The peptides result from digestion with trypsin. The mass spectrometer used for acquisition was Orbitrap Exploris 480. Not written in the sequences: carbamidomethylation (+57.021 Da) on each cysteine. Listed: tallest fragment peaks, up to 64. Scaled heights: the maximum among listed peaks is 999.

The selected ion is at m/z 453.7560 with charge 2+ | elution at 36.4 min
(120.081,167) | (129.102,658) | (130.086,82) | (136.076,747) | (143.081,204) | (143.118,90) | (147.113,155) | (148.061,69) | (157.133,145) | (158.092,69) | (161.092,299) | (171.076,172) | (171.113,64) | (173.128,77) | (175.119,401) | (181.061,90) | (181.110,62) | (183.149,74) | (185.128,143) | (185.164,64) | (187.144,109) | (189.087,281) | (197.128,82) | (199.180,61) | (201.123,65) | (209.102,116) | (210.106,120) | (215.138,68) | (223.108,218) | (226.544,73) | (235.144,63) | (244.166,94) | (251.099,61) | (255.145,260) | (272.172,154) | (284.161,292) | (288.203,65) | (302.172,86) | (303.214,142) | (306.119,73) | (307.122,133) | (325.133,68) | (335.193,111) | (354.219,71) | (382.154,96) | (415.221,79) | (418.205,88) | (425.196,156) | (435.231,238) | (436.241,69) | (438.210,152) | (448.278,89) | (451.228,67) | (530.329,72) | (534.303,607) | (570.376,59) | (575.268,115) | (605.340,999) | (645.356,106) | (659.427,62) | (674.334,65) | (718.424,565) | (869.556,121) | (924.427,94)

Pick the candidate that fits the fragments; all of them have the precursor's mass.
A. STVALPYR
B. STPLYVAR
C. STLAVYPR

C. Matches among the b and y ions: 4 for A, 3 for B and 8 for C.

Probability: 99%
Matched peaks:
  175.12 y1
  272.17 y2
  435.23 y3
  534.30 y4
  605.34 y5
  718.42 y6
  189.09 b2
  302.17 b3
  158.09 y1-NH3
  255.15 y2-NH3
  418.21 y3-NH3
  171.08 b2-H2O
  284.16 b3-H2O
  161.09 a2
  143.12 int AV-CO
  157.13 int LA-CO
  171.11 int AV
  185.13 int LA
  187.14 int TL-CO
  197.13 int TL-H2O
  215.14 int TL
  136.08 imm. Y